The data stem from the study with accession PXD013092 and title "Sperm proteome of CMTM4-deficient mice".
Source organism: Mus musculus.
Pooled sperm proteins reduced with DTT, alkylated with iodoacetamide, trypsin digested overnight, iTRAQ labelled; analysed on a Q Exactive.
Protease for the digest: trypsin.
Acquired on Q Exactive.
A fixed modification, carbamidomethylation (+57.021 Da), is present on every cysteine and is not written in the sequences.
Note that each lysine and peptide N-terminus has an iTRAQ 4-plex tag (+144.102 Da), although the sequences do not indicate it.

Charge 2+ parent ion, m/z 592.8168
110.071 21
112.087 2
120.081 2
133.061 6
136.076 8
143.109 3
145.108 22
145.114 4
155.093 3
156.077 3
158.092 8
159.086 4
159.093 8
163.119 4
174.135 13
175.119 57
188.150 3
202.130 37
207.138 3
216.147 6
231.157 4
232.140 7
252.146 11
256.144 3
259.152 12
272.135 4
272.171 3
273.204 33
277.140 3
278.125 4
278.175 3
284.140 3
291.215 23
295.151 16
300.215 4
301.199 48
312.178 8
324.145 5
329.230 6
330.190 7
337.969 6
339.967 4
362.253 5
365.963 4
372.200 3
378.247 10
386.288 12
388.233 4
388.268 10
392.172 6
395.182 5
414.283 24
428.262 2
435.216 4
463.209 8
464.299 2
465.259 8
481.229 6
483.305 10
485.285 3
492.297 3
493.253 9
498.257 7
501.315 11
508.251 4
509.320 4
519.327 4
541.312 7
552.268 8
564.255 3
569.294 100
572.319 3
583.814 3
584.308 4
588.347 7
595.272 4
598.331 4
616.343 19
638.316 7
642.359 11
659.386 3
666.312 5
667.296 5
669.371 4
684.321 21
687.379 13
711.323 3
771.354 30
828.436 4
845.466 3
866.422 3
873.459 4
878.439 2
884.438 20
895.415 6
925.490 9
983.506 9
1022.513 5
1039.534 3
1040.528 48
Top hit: GVLSN[Deamidated]AWHR (99%)
Elemental formula: C50[13C]3H81N16[15N]O14 | Share of listed intensity explained: 63% | Bond coverage: 8 of 8 | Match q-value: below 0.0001 | Protein's organism: Mus musculus | Residues whose order the peaks leave open: none
Peak labels:
Imm-H	110.07
Imm-R-NH3	112.09
intact tag	145.11
y1-NH3+	158.09
Imm-W	159.09
a1+	174.14
y1+	175.12
b1+	202.13
a2+	273.20
y2-NH3+	295.15
b2+	301.20
y2+	312.18
internal-WH	324.15
a3+	386.29
internal-AWH	395.18
b3+	414.28
y3-NH3+	481.23
b4-H2O+	483.31
y3+	498.26
b4+	501.32
y4-NH3+	552.27
y4+	569.29
precursor-H2O++	583.81
precursor-NH3++	584.31
a5+	588.35
b5-H2O+	598.33
b5+	616.34
a6+	659.39
y5-NH3+	667.30
b6-H2O+	669.37
y5+	684.32
b6+	687.38
y6+	771.35
a7+	845.47
y7-H2O+	866.42
b7+	873.46
y7+	884.44
y8+	983.51